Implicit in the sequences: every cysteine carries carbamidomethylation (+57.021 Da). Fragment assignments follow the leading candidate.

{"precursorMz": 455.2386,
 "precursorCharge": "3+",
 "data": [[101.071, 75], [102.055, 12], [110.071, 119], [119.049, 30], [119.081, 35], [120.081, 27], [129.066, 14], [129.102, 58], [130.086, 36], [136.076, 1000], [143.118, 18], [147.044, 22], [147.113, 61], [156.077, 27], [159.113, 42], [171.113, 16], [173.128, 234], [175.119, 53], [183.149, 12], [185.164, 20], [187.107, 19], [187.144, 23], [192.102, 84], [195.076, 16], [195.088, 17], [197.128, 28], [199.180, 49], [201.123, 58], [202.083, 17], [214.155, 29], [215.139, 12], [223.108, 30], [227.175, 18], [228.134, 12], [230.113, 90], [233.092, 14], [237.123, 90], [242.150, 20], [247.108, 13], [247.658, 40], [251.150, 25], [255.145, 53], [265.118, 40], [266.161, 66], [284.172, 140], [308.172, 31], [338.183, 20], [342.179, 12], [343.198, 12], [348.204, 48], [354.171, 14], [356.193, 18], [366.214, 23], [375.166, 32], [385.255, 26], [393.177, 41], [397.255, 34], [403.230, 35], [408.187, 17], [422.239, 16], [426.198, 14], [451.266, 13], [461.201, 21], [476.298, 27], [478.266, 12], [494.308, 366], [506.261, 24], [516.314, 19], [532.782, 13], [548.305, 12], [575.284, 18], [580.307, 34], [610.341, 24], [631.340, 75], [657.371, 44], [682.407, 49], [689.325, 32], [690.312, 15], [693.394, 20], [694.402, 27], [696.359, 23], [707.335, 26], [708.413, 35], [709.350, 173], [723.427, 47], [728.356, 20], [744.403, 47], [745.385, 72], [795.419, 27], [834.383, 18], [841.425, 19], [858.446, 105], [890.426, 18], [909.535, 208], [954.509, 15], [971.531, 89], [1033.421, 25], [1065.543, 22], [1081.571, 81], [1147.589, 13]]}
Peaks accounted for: y1 (147.113); y2 (284.172); y3 (397.255); y4 (494.308); y4 2+ (247.658); y5 (657.371); y6 (744.403); y7 (858.446); y8 (971.531); b2 (265.118); b3 (393.177); b4 (506.261); b6 (707.335); y1-H2O (129.102); y1-NH3 (130.086); y2-H2O (266.161); y4-H2O (476.298); y7-NH3 (841.425); y8-NH3 (954.509); y9-H2O (1081.571); b2-H2O (247.108); b3-H2O (375.166); b6-H2O (689.325); b6-NH3 (690.312); a2 (237.123); a4 (478.266); int(NS) (202.083); int(QL-CO) (214.155); int(LN) (228.134); int(TQ) (230.113); int(QL) (242.150); int(LH) (251.150); int(TQL) (343.198); int(PLH) (348.204); int(QLN) (356.193); Imm-Q (101.071); Imm-H (110.071); Imm-Y (136.076)
Top hit: YTQLNSYPLHK - 99%
Modified residues: none | Share of listed intensity explained: 58% | Bond coverage: 9 of 10 | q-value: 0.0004

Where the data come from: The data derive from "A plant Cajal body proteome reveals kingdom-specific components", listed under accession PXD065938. Sample origin: Nicotiana benthamiana. Experimental condition: material: leaf nuclear fractions and isolated Cajal bodies; extract: fluorescence-activated sorted nuclei and particles, crosslink reversed; method: label-free, Orbitrap Exploris 480, top20 HCD; pooled peak list. Protein cleavage by trypsin. Fragment peaks have been charge-reduced to 1+ wherever their charge could be determined.